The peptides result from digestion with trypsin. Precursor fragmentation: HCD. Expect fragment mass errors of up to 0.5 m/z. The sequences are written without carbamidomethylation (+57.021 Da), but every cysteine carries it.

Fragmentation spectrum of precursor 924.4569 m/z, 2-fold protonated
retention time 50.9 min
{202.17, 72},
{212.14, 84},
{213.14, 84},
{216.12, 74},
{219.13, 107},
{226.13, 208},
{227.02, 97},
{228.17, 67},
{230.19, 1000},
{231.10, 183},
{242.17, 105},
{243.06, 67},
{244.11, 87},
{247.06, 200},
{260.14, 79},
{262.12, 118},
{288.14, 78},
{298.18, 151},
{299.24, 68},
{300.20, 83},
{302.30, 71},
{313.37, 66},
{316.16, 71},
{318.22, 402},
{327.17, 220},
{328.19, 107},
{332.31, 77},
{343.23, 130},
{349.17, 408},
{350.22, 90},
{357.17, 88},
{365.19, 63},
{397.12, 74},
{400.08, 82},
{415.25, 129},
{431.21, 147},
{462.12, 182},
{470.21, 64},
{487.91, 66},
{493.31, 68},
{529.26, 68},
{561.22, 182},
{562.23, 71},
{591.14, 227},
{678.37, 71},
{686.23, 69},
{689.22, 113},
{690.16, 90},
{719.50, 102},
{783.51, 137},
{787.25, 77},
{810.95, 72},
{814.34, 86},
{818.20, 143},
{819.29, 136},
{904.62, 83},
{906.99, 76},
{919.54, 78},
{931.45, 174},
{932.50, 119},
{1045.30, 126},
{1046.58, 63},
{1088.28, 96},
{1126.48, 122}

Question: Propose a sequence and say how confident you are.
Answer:
  TQIGEDCLLEQVISDK, 99%

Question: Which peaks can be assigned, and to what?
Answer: 230.19 is b2+, 349.17 is y3+, 462.12 is y4+, 561.22 is y5+, 931.45 is y8+, 818.20 is y7+, 343.23 is b3+, 932.50 is y8+ iso1, 262.12 is y2+, 689.22 is y6+, 350.22 is y3+ iso1, 244.11 is y2-H2O+, 212.14 is b2-H2O+, 400.08 is b4+, 787.25 is b7-NH3+, 202.17 is a2+, 562.23 is y5+ iso1, 529.26 is b5+

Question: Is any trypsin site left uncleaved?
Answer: None present.

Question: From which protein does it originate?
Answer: Glycogen biosynthesis protein GlgD (glgD, P39124), residues 296 to 311.

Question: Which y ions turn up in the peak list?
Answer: y2, y3, y4, y5, y6, y7 and y8.